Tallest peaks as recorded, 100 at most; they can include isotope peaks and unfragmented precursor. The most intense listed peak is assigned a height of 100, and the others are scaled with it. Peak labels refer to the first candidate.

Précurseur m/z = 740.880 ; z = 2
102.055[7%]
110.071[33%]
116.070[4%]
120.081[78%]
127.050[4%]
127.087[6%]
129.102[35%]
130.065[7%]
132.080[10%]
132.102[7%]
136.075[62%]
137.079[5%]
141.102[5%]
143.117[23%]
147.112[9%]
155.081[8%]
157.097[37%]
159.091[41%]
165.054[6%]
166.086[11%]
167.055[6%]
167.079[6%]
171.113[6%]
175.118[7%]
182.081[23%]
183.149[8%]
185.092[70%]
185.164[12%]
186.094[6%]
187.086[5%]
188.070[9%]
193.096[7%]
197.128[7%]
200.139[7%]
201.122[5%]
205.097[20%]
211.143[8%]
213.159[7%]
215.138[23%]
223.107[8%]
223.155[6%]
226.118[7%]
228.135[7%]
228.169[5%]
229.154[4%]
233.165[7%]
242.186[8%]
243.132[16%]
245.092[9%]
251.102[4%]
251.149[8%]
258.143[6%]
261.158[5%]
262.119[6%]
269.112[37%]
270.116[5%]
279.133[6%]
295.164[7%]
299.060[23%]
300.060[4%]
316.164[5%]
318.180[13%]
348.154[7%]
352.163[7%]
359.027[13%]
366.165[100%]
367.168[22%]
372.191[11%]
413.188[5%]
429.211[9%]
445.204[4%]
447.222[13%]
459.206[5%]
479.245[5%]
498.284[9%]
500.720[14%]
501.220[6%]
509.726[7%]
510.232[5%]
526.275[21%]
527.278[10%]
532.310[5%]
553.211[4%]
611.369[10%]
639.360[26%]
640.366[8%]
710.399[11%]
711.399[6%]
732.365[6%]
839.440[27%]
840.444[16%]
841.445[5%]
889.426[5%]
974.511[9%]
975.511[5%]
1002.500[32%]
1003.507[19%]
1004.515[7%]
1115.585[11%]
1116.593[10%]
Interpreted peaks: y(1) = 182.081 | y(2) = 269.112 | y(3) = 366.165 | y(4) = 479.245 | b(2) = 261.158 | b(4) = 526.275 | b(5) = 639.360 | b(6) = 710.399 | b(7) = 839.440 | b(8) = 1002.500 | b(9) = 1115.585 | y(2)-H2O = 251.102 | y(3)-H2O = 348.154 | b(3)-NH3 = 372.191 | a(2) = 233.165 | a(4) = 498.284 | a(5) = 611.369 | a(8) = 974.511 | precursor-NH3^2+ = 732.365 | internal-PS-CO = 157.097 | internal-PS-H2O = 167.079 | internal-LP-CO = 183.149 | internal-PS = 185.092 | internal-LP = 211.143 | internal-HI-CO = 223.155 | internal-HI = 251.149 | immonium E = 102.055 | immonium H = 110.071 | immonium F = 120.081 | immonium Y = 136.075 | immonium Y iso1 = 137.079 | internal-PS iso1 = 186.094 | y(2) iso1 = 270.116 | y(3) iso1 = 367.168 | b(4) iso1 = 527.278 | b(5) iso1 = 640.366 | b(6) iso1 = 711.399 | b(7) iso1 = 840.444 | b(7) iso2 = 841.445 | a(8) iso1 = 975.511 | b(8) iso1 = 1003.507 | b(8) iso2 = 1004.515 | b(9) iso1 = 1116.593
Likeliest peptide: LFQHIAEYLPSY, probability 99%
Calculated mass: 1479.7398 Da; Cleavages seen: 9 of 11; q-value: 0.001; Specificity: one end was not made by the enzyme

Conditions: The sample: material: liver. Peptides were generated by digestion with trypsin. Fragmentation by HCD.